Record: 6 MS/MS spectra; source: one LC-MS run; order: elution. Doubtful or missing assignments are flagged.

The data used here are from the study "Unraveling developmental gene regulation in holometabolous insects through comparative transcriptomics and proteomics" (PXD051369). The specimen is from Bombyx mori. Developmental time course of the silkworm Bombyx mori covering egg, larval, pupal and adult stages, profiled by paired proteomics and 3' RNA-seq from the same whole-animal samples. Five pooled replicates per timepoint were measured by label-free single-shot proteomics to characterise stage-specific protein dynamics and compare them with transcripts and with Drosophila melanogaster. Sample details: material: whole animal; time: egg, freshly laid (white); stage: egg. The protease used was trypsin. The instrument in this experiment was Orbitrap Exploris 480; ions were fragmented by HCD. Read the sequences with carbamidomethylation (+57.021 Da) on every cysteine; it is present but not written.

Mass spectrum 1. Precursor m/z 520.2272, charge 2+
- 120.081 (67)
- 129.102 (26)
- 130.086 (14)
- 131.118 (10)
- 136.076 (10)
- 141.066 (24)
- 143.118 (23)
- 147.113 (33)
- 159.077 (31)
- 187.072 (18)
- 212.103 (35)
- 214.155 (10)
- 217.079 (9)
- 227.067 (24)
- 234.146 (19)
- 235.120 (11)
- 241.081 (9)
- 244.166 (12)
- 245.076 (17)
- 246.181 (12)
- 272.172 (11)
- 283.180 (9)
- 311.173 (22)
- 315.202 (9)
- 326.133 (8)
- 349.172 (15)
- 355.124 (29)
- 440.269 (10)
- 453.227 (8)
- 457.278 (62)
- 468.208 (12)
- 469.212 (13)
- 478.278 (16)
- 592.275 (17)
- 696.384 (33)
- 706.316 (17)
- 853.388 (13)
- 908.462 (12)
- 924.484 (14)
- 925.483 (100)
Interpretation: GEFNGWDSK
Probability: 0.95
Not ruled out: none close
Error: -0.8 ppm | Neutral mass: 1038.440 Da
Peak assignments:
- 120.081 (67) F immonium
- 129.102 (26) y1-H2O
- 130.086 (14) y1-NH3
- 131.118 (10) ?
- 136.076 (10) ?
- 141.066 (24) ?
- 143.118 (23) ?
- 147.113 (33) y1
- 159.077 (31) a2
- 187.072 (18) b2
- 212.103 (35) ?
- 214.155 (10) ?
- 217.079 (9) ?
- 227.067 (24) ?
- 234.146 (19) y2
- 235.120 (11) ?
- 241.081 (9) ?
- 244.166 (12) ?
- 245.076 (17) ?
- 246.181 (12) ?
- 272.172 (11) ?
- 283.180 (9) ?
- 311.173 (22) ?
- 315.202 (9) ?
- 326.133 (8) ?
- 349.172 (15) y3
- 355.124 (29) ?
- 440.269 (10) ?
- 453.227 (8) ?
- 457.278 (62) ?
- 468.208 (12) ?
- 469.212 (13) ?
- 478.278 (16) ?
- 592.275 (17) y5
- 696.384 (33) ?
- 706.316 (17) y6
- 853.388 (13) y7
- 908.462 (12) ?
- 924.484 (14) ?
- 925.483 (100) ?

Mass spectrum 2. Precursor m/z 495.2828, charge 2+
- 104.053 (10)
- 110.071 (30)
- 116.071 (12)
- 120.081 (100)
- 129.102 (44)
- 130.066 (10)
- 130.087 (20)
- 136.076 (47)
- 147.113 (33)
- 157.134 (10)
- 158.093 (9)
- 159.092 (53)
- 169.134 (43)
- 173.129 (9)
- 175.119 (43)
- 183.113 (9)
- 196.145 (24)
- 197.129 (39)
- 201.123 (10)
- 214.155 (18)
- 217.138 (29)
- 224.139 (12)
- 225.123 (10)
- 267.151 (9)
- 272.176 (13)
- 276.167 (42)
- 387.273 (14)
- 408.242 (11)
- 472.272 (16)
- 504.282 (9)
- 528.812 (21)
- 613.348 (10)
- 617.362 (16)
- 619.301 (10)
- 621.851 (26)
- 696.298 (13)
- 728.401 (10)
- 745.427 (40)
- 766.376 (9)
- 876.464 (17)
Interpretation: IMQKISNR
Probability: 0.85
Not ruled out: none close
Error: +2.3 ppm | Neutral mass: 988.551 Da
Peak assignments:
- 104.053 (10) M immonium
- 110.071 (30) ?
- 116.071 (12) ?
- 120.081 (100) ?
- 129.102 (44) ?
- 130.066 (10) ?
- 130.087 (20) ?
- 136.076 (47) ?
- 147.113 (33) ?
- 157.134 (10) ?
- 158.093 (9) y1-NH3
- 159.092 (53) ?
- 169.134 (43) ?
- 173.129 (9) ?
- 175.119 (43) y1
- 183.113 (9) ?
- 196.145 (24) ?
- 197.129 (39) ?
- 201.123 (10) ?
- 214.155 (18) ?
- 217.138 (29) a2
- 224.139 (12) ?
- 225.123 (10) ?
- 267.151 (9) ?
- 272.176 (13) ?
- 276.167 (42) ?
- 387.273 (14) ?
- 408.242 (11) ?
- 472.272 (16) ?
- 504.282 (9) ?
- 528.812 (21) ?
- 613.348 (10) ?
- 617.362 (16) y5
- 619.301 (10) ?
- 621.851 (26) ?
- 696.298 (13) ?
- 728.401 (10) y6-NH3
- 745.427 (40) y6
- 766.376 (9) ?
- 876.464 (17) y7

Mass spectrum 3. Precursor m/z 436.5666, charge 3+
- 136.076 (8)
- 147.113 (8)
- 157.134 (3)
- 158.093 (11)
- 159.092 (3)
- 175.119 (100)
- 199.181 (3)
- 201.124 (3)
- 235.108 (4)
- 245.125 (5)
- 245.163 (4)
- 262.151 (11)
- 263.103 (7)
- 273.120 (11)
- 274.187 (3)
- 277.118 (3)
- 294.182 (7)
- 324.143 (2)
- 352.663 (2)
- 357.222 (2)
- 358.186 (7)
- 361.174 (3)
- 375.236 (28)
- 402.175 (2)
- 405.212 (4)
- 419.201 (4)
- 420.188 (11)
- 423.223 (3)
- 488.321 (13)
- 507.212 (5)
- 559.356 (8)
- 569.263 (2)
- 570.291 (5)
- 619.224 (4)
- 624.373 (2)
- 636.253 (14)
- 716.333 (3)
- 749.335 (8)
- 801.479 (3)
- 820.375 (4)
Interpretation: no reliable match
Neutral mass: 1306.678 Da

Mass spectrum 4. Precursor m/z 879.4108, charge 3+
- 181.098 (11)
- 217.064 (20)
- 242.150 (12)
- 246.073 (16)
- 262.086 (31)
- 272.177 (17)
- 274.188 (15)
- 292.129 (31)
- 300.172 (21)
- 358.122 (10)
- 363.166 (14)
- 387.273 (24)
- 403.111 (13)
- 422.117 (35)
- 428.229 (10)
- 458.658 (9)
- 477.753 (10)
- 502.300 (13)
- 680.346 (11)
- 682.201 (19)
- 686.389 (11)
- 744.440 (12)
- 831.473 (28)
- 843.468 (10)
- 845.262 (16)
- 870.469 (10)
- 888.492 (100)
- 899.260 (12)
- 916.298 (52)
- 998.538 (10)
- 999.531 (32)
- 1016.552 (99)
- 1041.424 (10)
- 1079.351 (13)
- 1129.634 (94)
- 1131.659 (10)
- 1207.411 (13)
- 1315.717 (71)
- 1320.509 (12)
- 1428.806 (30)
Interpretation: none found
Neutral mass: 2635.211 Da

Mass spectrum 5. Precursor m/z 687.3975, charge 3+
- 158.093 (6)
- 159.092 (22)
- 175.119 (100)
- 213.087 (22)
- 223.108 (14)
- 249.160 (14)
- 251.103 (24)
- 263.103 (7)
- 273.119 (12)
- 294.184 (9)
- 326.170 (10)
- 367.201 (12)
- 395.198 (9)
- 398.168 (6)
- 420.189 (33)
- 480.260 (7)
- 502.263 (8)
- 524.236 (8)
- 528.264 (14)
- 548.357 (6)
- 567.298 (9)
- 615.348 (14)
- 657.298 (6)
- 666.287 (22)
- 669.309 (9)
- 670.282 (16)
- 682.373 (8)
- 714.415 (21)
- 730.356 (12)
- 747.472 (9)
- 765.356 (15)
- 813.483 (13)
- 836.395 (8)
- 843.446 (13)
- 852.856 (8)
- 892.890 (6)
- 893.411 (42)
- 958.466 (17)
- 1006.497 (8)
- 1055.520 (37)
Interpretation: HLLAIAQLNSWVVITPER
Probability: 0.85
Not ruled out: none close
Error: +6.2 ppm | Neutral mass: 2059.171 Da
Peak assignments:
- 158.093 (6) y1-NH3
- 159.092 (22) W immonium
- 175.119 (100) y1
- 213.087 (22) ?
- 223.108 (14) ?
- 249.160 (14) ?
- 251.103 (24) ?
- 263.103 (7) ?
- 273.119 (12) ?
- 294.184 (9) ?
- 326.170 (10) ?
- 367.201 (12) ?
- 395.198 (9) ?
- 398.168 (6) ?
- 420.189 (33) ?
- 480.260 (7) ?
- 502.263 (8) y4
- 524.236 (8) ?
- 528.264 (14) ?
- 548.357 (6) b5
- 567.298 (9) ?
- 615.348 (14) y5
- 657.298 (6) ?
- 666.287 (22) ?
- 669.309 (9) ?
- 670.282 (16) ?
- 682.373 (8) ?
- 714.415 (21) y6
- 730.356 (12) ?
- 747.472 (9) ?
- 765.356 (15) ?
- 813.483 (13) y7
- 836.395 (8) ?
- 843.446 (13) ?
- 852.856 (8) ?
- 892.890 (6) ?
- 893.411 (42) ?
- 958.466 (17) ?
- 1006.497 (8) ?
- 1055.520 (37) ?

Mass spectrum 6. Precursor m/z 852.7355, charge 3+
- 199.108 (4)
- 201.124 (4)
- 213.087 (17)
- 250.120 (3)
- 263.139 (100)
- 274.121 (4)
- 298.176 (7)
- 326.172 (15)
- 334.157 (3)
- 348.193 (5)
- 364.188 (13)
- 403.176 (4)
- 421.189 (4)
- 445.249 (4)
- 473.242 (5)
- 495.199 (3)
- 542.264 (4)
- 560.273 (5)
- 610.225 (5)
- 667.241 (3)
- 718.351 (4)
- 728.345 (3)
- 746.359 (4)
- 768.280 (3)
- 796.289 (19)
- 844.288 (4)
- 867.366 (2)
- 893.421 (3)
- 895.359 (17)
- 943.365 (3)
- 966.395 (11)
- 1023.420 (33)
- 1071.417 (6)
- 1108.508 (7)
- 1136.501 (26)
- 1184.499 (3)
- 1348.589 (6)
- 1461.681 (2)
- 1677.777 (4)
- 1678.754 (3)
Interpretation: no reliable match
Neutral mass: 2555.185 Da